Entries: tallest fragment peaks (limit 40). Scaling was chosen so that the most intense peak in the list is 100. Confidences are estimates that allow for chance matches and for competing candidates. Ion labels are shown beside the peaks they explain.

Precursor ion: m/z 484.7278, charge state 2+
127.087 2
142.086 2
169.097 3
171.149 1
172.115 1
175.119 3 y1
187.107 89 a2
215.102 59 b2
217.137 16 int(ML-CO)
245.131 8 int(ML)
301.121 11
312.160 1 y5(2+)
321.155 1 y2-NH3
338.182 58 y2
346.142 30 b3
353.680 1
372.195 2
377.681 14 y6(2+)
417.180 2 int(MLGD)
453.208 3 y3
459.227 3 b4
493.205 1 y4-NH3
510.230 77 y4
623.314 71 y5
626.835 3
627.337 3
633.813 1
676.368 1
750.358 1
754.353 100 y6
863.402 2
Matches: {"DVMLGDYR": "almost certain"}
Monoisotopic mass: 967.4433 Da
Taxon: Homo sapiens
Observed mass: 967.441 Da
Residues the ladder does not order: D1-V2

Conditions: The sample analysed here came from Homo sapiens. The method of fragmentation was HCD.